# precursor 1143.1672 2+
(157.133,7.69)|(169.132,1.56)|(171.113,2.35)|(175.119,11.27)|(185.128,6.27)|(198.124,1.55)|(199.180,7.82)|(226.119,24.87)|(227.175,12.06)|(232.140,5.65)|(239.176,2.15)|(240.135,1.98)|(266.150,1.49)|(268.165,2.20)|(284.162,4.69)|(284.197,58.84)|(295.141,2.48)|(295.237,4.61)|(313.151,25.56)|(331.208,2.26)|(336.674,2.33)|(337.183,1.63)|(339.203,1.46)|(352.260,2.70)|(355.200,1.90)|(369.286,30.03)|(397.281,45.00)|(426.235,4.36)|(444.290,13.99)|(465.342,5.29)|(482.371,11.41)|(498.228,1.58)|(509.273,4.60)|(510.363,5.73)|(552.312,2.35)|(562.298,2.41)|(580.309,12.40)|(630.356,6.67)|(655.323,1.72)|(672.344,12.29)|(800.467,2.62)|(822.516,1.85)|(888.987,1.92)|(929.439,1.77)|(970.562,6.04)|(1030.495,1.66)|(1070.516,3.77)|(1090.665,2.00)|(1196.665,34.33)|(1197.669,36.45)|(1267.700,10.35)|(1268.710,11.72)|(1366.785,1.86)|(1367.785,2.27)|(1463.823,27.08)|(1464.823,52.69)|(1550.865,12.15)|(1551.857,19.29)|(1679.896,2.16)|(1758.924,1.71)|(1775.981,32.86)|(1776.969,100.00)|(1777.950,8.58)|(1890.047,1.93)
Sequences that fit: {"ILGLLPQSPVAPEGIAVADLVGR": "near certain, 99%"}
Formula: C104H177N27O30 | Calculated monoisotopic mass: 2284.3155 Da | Mass error: +1.9 ppm | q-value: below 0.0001 | Measured neutral mass: 2284.320 Da | Order not fixed by the main ion series: P6-Q7, P12-E13, G14-I15, A16-V17, A18-D19
Peak labels: 157.13 = internal IA-28, 171.11 = internal LG, 175.12 = y1, 185.13 = internal IA, 198.12 = internal PQ-28, 199.18 = a2, 226.12 = internal PQ, 227.18 = b2, 232.14 = y2, 266.15 = internal SPV-18, 268.17 = internal PVA, 284.16 = internal SPV, 284.20 = b3, 295.14 = internal PQS-18, 313.15 = internal PQS, 331.21 = y3, 339.20 = internal LPQ, 355.20 = internal SPVA, 369.29 = a4, 397.28 = b4, 426.24 = internal LPQS, 444.29 = y4, 482.37 = a5, 509.27 = internal PQSPV, 510.36 = b5, 580.31 = internal PQSPVA, 630.36 = y6, 800.47 = y8, 822.52 = b8, 970.56 = y10, 1196.67 = y12, 1197.67 = y12 M+1, 1267.70 = y13, 1268.71 = y13 M+1, 1366.79 = y14, 1367.79 = y14 M+1, 1463.82 = y15, 1550.87 = y16, 1551.86 = y16 M+1, 1758.92 = y18-17, 1775.98 = y18

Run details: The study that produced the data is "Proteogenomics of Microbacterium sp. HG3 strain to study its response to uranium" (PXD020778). The material is from Microbacterium sp. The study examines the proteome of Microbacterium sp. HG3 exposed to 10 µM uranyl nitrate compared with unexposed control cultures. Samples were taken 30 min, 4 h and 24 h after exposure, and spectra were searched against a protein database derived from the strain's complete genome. Sample conditions: strain: HG3. Digestion enzyme: trypsin. The mass spectrometer was Q Exactive HF.